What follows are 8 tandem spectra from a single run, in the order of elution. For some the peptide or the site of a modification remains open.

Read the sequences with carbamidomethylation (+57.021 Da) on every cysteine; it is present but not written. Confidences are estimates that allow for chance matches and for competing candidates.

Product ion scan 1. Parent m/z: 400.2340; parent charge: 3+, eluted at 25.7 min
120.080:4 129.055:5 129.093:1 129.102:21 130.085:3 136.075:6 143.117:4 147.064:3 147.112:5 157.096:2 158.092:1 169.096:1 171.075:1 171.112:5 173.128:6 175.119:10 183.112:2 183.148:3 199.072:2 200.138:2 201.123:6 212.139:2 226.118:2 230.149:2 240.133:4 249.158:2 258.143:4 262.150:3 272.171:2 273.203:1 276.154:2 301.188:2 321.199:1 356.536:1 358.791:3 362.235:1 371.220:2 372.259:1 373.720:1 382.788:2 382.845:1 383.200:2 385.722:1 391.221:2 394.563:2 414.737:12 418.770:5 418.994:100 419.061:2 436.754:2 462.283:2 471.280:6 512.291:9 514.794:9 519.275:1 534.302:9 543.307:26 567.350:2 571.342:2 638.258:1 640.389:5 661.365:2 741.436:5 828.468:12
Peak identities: 175.119 y1 | 262.150 y2 | 512.291 y4 | 640.389 y5 | 741.436 y6 | 371.220 y6^2+ | 828.468 y7 | 414.737 y7^2+ | 471.280 y8^2+ | 514.794 y9^2+ | 543.307 y10^2+ | 171.112 b2 | 258.143 b3 | 158.092 y1-17 | 534.302 y10-18^2+ | 240.133 b3-18 | 143.117 a2 | 230.149 a3 | 394.563 p-17^3+
Assignment: LGSLSTKLHSR 0.99
Explained intensity: 37%; Protein's organism: Homo sapiens; Measured neutral mass: 1197.680 Da

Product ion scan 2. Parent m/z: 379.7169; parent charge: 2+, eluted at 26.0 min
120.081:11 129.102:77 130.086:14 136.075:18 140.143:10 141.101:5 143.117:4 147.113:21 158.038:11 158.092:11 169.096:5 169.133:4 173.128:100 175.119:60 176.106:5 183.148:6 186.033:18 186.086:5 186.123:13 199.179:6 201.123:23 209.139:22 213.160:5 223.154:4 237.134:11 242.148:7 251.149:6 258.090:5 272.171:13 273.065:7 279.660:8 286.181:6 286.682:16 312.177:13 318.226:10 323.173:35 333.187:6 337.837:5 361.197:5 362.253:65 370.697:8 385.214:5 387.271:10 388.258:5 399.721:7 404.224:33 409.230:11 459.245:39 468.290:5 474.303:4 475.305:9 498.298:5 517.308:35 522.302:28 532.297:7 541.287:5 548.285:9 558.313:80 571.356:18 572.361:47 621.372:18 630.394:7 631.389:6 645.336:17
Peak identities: 147.113 y1 | 388.258 y4 | 548.285 y5 | 645.336 y6 | 323.173 y6^2+ | 541.287 b5 | 129.102 y1-18 | 130.086 y1-17 | 201.123 y2-17 | 183.148 a2
Assignment: LPCVAAK 0.80
Measured neutral mass: 757.419 Da

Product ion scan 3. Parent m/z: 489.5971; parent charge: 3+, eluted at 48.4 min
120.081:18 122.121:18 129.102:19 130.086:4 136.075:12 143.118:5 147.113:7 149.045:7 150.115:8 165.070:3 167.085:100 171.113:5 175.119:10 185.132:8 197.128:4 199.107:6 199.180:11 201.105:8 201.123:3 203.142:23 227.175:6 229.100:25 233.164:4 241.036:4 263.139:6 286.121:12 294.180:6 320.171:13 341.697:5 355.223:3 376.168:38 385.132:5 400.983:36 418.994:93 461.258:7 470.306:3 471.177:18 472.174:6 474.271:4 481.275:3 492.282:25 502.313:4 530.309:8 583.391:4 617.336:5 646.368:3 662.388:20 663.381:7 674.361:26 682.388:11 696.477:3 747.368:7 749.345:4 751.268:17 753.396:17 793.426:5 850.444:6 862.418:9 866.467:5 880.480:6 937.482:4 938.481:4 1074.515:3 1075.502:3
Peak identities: 147.113 y1 | 294.180 y2 | 492.282 y4 | 662.388 y6 | 793.426 y7 | 850.444 y8 | 937.482 y9 | 320.171 b2 | 530.309 b4 | 617.336 b5 | 674.361 b6 | 862.418 b8 | 129.102 y1-18 | 130.086 y1-17 | 474.271 y4-18 | 502.313 a4 | 646.368 a6 | 120.081 imm F | 136.075 imm Y | 938.481 y9 13C
Assignment: RYPLSGMGLPTFK 0.99
Explained intensity: 26%; Protein's organism: Homo sapiens; Measured neutral mass: 1465.769 Da

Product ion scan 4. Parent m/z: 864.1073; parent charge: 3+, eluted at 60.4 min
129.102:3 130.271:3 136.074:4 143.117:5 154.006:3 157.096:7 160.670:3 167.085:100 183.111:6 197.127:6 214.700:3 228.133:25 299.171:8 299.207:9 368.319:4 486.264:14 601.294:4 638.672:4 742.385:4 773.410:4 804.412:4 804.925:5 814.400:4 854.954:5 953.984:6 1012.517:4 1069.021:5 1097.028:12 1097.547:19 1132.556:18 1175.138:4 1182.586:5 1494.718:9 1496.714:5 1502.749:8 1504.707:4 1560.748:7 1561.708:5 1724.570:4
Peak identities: 486.264 y4 | 1494.718 y12 | 804.412 y13^2+ | 953.984 y15^2+ | 1097.028 y18^2+ | 1132.556 y19^2+ | 157.096 b2 | 228.133 b3 | 129.102 a2 | 299.171 internal GAVA | 136.074 imm Y
Assignment: VGAVAGNDWLIWDITRSSYPQNK 0.90
Explained intensity: 31%; Protein's organism: Homo sapiens; Measured neutral mass: 2589.300 Da

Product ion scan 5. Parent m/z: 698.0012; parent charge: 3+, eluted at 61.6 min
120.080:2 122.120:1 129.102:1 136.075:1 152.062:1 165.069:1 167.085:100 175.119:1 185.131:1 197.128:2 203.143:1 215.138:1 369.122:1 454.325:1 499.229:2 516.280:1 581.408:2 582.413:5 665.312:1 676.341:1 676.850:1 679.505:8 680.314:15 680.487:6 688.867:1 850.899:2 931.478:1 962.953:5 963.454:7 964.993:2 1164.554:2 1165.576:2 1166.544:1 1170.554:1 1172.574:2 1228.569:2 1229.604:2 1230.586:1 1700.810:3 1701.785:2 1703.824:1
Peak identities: nothing assigned
Assignment: no reliable match
Measured neutral mass: 2090.982 Da

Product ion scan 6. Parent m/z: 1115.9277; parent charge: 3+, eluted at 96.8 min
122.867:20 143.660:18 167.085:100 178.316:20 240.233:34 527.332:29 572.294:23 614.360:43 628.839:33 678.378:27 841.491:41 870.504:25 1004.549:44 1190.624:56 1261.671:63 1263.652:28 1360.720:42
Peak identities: 527.332 y5 | 614.360 y6 | 841.491 y8 | 1004.549 y9 | 1190.624 y10 | 1261.671 y11 | 1360.720 y12
Assignment: QM(+15.99)GWALVDLLLVSGAAAATTVAWYQVSPLAAR 0.60
Measured neutral mass: 3344.761 Da

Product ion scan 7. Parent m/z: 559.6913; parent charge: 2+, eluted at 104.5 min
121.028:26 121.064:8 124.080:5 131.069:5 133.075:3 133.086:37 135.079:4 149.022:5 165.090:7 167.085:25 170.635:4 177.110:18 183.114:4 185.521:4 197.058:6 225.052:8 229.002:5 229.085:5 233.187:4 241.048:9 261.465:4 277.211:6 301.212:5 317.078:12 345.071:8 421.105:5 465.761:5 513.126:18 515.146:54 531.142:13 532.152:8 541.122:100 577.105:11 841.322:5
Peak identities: nothing assigned
Assignment: unidentified
Measured neutral mass: 1117.368 Da

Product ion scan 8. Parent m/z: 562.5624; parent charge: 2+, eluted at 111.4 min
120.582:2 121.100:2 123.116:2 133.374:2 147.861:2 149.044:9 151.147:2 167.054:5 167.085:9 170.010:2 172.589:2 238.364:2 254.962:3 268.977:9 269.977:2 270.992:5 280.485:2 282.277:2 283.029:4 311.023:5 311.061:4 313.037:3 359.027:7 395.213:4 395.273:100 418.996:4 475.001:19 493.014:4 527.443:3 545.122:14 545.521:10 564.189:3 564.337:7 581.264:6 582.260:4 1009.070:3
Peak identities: nothing assigned
Assignment: unassigned
Measured neutral mass: 1123.110 Da

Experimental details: The biological source of the sample is Homo sapiens. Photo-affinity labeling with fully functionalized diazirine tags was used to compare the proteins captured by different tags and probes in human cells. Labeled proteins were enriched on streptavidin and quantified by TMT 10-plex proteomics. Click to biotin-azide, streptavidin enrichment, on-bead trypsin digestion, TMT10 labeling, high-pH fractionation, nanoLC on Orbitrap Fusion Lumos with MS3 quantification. Digestion protease: trypsin. The spectra come from Orbitrap Fusion Lumos, and fragmentation was by HCD.